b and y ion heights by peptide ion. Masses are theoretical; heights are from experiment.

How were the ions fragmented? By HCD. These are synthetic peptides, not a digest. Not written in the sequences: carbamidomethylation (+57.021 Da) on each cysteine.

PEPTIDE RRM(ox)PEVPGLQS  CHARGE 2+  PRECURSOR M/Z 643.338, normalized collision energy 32
106.050	6	y1
234.108	19	y2
313.210	7	b2
460.245	11	b3
470.245	9	b8²⁺
501.267	100	y5
526.787	10	b9²⁺
590.816	38	b10²⁺
600.335	42	y6
686.340	9	b5
785.409	9	b6
826.430	15	y8
1052.567	8	b9

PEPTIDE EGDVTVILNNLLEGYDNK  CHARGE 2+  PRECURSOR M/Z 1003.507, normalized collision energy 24
147.113	6	y1
261.156	10	y2
302.098	23	b3
376.183	21	y3
401.167	20	b4
502.214	19	b5
539.246	5	y4
596.267	40	y5
601.283	33	b6
714.367	32	b7
725.310	38	y6
827.451	11	b8
838.394	26	y7
941.494	3	b9
951.478	13	y8
1055.537	3	b10
1065.521	18	y9
1168.621	10	b11
1179.564	60	y10
1281.705	7	b12
1292.648	85	y11
1405.732	100	y12
1504.801	30	y13
1605.848	23	y14

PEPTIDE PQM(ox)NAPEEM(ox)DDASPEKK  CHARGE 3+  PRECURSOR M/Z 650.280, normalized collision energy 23
147.113	11	y1
226.119	36	b2
275.208	40	y2
330.190	27	y6²⁺
373.154	15	b3
387.703	17	y7²⁺
487.197	7	b4
501.303	21	y4
518.734	40	y9²⁺
558.234	100	b5
583.256	35	y10²⁺
588.335	20	y5
659.372	25	y6
696.303	63	y12²⁺
731.822	9	y13²⁺
774.399	15	y7
784.329	25	b7
788.843	18	y14²⁺
862.361	47	y15²⁺
889.426	22	y8
913.372	21	b8
926.390	7	y16²⁺
1036.462	10	y9
1448.530	8	b13

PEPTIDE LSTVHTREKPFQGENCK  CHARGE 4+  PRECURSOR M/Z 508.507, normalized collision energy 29
147.113	1	y1
201.123	6	b2
307.143	1	y2
421.186	2	y3
490.219	5	y8²⁺
498.577	1	y12³⁺
544.263	10	y13³⁺
550.229	1	y4
554.266	1	y9²⁺
577.286	8	y14³⁺
607.250	6	y5
610.969	51	y15³⁺
628.972	4	b16³⁺
639.979	100	y16³⁺
696.838	1	y11²⁺
735.309	2	y6
747.362	4	y12²⁺
815.891	6	y13²⁺
865.426	1	y14²⁺
882.377	1	y7
979.430	3	y8

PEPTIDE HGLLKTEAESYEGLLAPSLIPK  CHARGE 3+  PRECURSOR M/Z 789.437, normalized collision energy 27
147.113	7	y1
195.088	12	b2
244.166	100	y2
308.172	10	b3
327.713	5	y6²⁺
357.250	11	y3
421.256	20	b4
425.743	4	b8²⁺
490.264	11	b9²⁺
533.780	12	b10²⁺
549.351	4	b5
615.312	24	b11²⁺
654.419	71	y6
679.833	39	b12²⁺
708.344	78	b13²⁺
725.456	78	y7
764.886	53	b14²⁺
779.441	7	b7
821.428	21	b15²⁺
838.540	65	y8
850.478	5	b8
856.946	26	b16²⁺
948.989	5	b18²⁺
951.624	12	y9
979.521	15	b9
1005.531	8	b19²⁺
1008.645	46	y10
1062.073	9	b20²⁺
1066.553	6	b10
1137.688	17	y11
1229.616	4	b11
1300.751	3	y12
1358.659	4	b12
1387.783	5	y13
1712.885	3	b16

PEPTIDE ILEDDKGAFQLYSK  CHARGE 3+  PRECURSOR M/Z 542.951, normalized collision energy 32
147.113	23	y1
199.108	3	y3²⁺
227.175	34	b2
234.145	43	y2
397.208	27	y3
457.243	3	y8²⁺
510.292	20	y4
521.290	13	y9²⁺
578.803	28	y10²⁺
636.317	32	y11²⁺
638.351	10	y5
700.838	100	y12²⁺
757.380	86	y13²⁺
785.419	19	y6
856.456	8	y7
913.478	57	y8
1041.573	7	y9
1117.552	5	b10
1156.600	3	y10
1271.627	5	y11

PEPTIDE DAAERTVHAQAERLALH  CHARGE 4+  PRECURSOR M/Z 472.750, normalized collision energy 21
156.077	41	y1
187.071	15	b2
382.544	18	y10³⁺
440.717	17	b8²⁺
469.264	34	y8²⁺
501.283	16	y13³⁺
504.783	20	y9²⁺
540.613	7	b15³⁺
544.297	19	y14³⁺
567.976	100	y15³⁺
573.312	24	y10²⁺
578.308	49	b16³⁺
591.655	22	y16³⁺
743.368	6	b7